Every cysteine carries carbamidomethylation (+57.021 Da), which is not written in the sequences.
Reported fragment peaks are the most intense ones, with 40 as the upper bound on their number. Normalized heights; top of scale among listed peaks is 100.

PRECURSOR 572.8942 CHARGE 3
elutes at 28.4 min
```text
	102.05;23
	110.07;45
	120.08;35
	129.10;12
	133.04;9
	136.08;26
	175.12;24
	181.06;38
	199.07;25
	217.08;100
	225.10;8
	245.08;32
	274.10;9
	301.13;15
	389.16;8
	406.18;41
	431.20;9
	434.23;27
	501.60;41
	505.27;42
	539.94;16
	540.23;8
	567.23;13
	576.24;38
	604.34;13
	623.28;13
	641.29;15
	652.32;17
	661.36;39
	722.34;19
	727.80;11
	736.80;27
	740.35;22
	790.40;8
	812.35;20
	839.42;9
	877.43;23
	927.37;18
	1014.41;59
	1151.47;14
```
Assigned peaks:
| m/z | ion |
|---|---|
| 175.12 | y1 |
| 406.18 | y3 |
| 652.32 | y5 |
| 812.35 | y6 |
| 927.37 | y7 |
| 1014.41 | y8 |
| 1151.47 | y9 |
| 576.24 | y9++ |
| 736.80 | y12++ |
| 245.08 | b2 |
| 389.16 | y3-NH3 |
| 727.80 | y12-H2O++ |
| 217.08 | a2 |
| 274.10 | a3 |
| 225.10 | internal HS |
| 301.13 | internal YH |
| 102.05 | Imm-E |
| 110.07 | Imm-H |
| 120.08 | Imm-F |
| 133.04 | Imm-C(cam) |
| 136.08 | Imm-Y |
ID: DEGTYHSDCFVCAR
Est. probability: 0.99
Mods: only the fixed ones; Chemical formula: C70H101N21O26S2; Precursor error: -3.5 ppm; Backbone bonds with an ion: 8 of 13; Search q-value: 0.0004; Neutral mass: 1715.661 Da

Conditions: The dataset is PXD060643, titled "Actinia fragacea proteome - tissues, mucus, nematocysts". Sample organism: Actinia fragacea. Sample details: extract: SDT buffer protein extract, trypsin digest. The peptides come from proteins digested with trypsin. Mass spectrometer: Q Exactive HF. Fragmentation method: HCD.